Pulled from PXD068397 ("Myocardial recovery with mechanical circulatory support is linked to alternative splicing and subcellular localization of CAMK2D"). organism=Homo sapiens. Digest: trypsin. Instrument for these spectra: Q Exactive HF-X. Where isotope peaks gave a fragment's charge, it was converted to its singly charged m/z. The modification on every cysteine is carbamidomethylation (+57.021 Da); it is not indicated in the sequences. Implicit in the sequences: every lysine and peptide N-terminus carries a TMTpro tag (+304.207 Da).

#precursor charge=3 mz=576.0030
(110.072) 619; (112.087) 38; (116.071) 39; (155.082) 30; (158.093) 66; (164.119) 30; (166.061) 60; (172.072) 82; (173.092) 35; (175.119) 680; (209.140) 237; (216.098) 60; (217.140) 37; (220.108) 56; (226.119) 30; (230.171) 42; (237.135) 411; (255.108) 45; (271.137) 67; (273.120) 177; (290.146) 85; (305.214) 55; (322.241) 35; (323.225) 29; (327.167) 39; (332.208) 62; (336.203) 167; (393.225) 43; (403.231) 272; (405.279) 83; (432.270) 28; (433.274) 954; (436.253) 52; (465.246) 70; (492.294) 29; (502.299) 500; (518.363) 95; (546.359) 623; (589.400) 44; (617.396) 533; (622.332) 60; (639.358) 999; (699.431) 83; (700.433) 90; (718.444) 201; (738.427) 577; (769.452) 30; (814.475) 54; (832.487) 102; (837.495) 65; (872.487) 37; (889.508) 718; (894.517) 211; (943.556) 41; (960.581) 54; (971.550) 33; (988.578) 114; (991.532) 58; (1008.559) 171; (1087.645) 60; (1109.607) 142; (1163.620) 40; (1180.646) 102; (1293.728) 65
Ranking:
1. QIATNGVVHVIDR, 0.99
Chemical formula: C69[13C]7H129N21[15N]2O22
Mass error: +0.8 ppm
Matched intensity: 92%
Cleavages seen: 12 of 12
From protein: Periostin (POSTN, Q15063)
Protein positions: 216-228
Measured neutral mass: 1724.987 Da
Cleavage: one end was not made by the enzyme
Annotated peaks:
- H immonium, 110.072
- R-NH3 immonium, 112.087
- internal AT-H2O, 155.082
- y1-NH3, 158.093
- internal NG, 172.072
- internal AT, 173.092
- y1, 175.119
- internal VH-CO, 209.140
- internal TN, 216.098
- internal VH, 237.135
- y2-NH3, 273.120
- y2, 290.146
- whole tag, 305.214
- internal VVH, 336.203
- internal GVVH, 393.225
- y3, 403.231
- a1, 405.279
- b1, 433.274
- internal HVID, 465.246
- y4, 502.299
- a2, 518.363
- b2, 546.359
- a3, 589.400
- b3, 617.396
- y5-NH3, 622.332
- y5, 639.358
- b4-H2O, 700.433
- b4, 718.444
- y6, 738.427
- b5-H2O, 814.475
- b5, 832.487
- y7, 837.495
- b6-NH3, 872.487
- b6, 889.508
- y8, 894.517
- a7, 960.581
- b7-NH3, 971.550
- b7, 988.578
- y9-NH3, 991.532
- y9, 1008.559
- b8, 1087.645
- y10, 1109.607
- y11-NH3, 1163.620
- y11, 1180.646
- y12, 1293.728